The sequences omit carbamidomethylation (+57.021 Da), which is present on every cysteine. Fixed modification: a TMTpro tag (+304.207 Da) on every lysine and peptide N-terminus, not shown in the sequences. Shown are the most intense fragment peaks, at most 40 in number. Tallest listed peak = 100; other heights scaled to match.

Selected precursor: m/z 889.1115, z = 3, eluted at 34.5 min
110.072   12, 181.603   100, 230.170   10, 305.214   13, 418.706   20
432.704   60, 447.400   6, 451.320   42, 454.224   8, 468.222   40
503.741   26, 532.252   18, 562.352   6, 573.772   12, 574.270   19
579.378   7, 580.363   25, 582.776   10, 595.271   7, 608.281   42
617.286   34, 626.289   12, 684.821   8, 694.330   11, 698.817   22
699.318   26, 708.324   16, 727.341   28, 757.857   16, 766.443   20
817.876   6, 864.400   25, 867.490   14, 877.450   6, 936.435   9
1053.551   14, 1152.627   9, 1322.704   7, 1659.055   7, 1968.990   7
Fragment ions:
ion	m/z
y1+	451.32
y2+	580.36
y3+	766.44
y4+	867.49
y6+	1053.55
y7+	1152.63
b3+	727.34
b4+	864.40
b4++	432.70
b5++	468.22
b6++	503.74
b7++	532.25
b8++	582.78
b9++	626.29
y2-H2O+	562.35
b8-H2O++	573.77
b9-H2O++	617.29
b10-H2O++	698.82
imm H	110.07
whole tag	305.21
b10-H2O++ isotope	699.32
Likeliest peptide: CFDHAAGTSYVVGETWEK, probability 99%
PTMs: only the fixed ones
Formula: C107[13C]14H179N25[15N]4O36S
Mass error: -0.5 ppm
Explained intensity: 60%
Bonds covered: 13 of 17
Source protein: Fibronectin (Fn1, P11276)
Residues: 187-204
Protein's organism: Mus musculus
Order taken from the database: C1-D3, Y10-V11, G13-E14

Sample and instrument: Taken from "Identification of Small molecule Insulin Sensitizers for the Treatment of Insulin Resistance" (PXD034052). Species sampled: Mus musculus. The sample: multiplex: pooled TMTpro-16plex channels of mixed experimental conditions. The sample was digested using trypsin. These are HCD spectra acquired on Orbitrap Eclipse.